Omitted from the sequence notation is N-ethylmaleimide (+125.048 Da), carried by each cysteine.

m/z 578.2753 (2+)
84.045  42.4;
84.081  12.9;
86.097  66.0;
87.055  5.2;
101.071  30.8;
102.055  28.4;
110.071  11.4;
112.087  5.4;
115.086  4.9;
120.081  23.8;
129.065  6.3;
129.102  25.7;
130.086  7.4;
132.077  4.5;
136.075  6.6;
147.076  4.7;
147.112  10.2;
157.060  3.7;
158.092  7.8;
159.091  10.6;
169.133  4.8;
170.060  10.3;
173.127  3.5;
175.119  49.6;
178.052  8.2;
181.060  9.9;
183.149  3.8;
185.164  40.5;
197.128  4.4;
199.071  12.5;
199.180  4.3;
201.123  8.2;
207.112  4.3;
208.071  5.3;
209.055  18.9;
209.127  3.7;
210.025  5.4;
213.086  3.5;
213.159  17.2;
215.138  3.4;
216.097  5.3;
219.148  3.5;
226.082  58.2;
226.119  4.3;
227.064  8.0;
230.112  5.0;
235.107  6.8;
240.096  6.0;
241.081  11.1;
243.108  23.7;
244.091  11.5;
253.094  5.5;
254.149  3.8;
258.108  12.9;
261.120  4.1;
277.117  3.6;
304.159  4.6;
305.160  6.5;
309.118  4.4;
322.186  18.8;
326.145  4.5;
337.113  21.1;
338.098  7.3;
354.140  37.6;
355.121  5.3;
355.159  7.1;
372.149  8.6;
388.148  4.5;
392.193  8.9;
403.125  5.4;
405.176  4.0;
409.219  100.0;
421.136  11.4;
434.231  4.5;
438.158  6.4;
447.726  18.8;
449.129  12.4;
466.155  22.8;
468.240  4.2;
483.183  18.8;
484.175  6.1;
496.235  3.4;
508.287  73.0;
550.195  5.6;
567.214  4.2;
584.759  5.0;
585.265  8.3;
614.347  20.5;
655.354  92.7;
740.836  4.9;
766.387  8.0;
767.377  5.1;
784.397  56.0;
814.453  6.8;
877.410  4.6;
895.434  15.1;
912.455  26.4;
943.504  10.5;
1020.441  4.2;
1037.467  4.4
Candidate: ENQEFVSFR, probability 99%
PTMs: none
Elemental formula: C51H74N14O17
Share of listed intensity explained: 59%
Observed mass: 1154.536 Da
Residues whose order the peaks leave open: E1-N2
Assigned peaks: y3 = 409.22, y5 = 655.35, y4 = 508.29, b2-H2O = 226.08, y6 = 784.40, y1 = 175.12, imm(E-H2O) = 84.05, b3-H2O = 354.14, imm(Q) = 101.07, a1 = 102.06, y7 = 912.46, imm(F) = 120.08, int. NQ = 243.11, b4-H2O = 483.18, y2 = 322.19, y7-H2O++ = 447.73, y7-NH3 = 895.43, int. QE = 258.11, b2 = 244.09, y3-NH3 = 392.19, b3 = 372.15, b2-NH3 = 227.06, y6-H2O = 766.39, y1-NH3 = 158.09, int. SF = 235.11, y2-NH3 = 305.16, int. QE-H2O = 240.10, imm(R-NH3) = 112.09, a2 = 216.10, b3-NH3 = 355.12, imm(N) = 87.06, y6-NH3 = 767.38, int. QE-CO = 230.11, int. SF-CO = 207.11, int. QEF = 405.18, int. EF = 277.12

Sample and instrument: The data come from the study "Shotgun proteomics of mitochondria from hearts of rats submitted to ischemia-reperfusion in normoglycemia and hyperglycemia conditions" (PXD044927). Sample: Rattus norvegicus. Sample conditions: material: cardiac mitochondria; treatment: ex vivo ischemia-reperfusion; medium: hyperglycemic Krebs-Henseleit buffer. The protein sample was treated with trypsin for digestion. The mass spectrometer was Q Exactive HF.